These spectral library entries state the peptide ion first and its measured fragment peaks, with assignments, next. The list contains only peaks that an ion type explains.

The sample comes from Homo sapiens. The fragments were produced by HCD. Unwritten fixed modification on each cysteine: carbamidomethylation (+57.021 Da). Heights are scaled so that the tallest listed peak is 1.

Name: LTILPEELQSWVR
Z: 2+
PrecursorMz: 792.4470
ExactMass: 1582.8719
peaks:
  1143.5824: 1.000  # y9+
  310.2133: 0.578  # b3-H2O+
  572.2950: 0.205  # y9++
  328.2239: 0.158  # b3+
  215.1397: 0.147  # b2+
  1256.6652: 0.090  # y10+
  197.1290: 0.087  # b2-H2O+
  917.4849: 0.087  # y7+
  788.4419: 0.065  # y6+
  413.3136: 0.063  # a4+
  675.3600: 0.059  # y5+
  547.2998: 0.052  # y4+
  187.1446: 0.051  # a2+
  1046.5281: 0.049  # y8+
  628.8371: 0.045  # y10++
  356.1465: 0.041  # int. PEE
  199.1808: 0.039  # int. IL-CO
  227.1027: 0.039  # int. PE
  441.3067: 0.031  # b4+
  1126.5513: 0.031  # y9-NH3+
  175.1196: 0.031  # y1+
  199.1087: 0.023  # int. PE-CO
  1370.7606: 0.023  # y11+ 13C
  469.2302: 0.022  # int. LPEE
  227.1757: 0.021  # int. IL
  1369.7466: 0.021  # y11+
  274.1886: 0.019  # y2+
  460.2696: 0.018  # y3+
  597.2863: 0.015  # int. PEELQ
  1125.5743: 0.013  # y9-H2O+
P(correct): 99%